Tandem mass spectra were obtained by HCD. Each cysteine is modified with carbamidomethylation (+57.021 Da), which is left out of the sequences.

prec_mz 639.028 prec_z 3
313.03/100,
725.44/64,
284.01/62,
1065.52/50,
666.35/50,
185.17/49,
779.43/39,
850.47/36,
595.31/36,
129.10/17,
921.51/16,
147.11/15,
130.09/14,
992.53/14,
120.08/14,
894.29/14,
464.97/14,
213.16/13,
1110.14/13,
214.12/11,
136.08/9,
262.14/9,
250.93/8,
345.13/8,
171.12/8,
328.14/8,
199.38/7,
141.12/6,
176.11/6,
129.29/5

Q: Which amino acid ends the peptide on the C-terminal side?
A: K, that is, lysine.

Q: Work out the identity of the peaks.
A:
147.11	y1
262.14	y2
595.31	y5
666.35	y6
779.43	y7
850.47	y8
921.51	y9
992.53	y10
725.44	b6
129.10	y1-H2O
130.09	y1-NH3
171.12	internal GL
185.17	internal VI-CO
213.16	internal VI
214.12	internal AAA
136.08	imm Y

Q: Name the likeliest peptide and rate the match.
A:
* LRVINEPTAAALAYGLDK	99%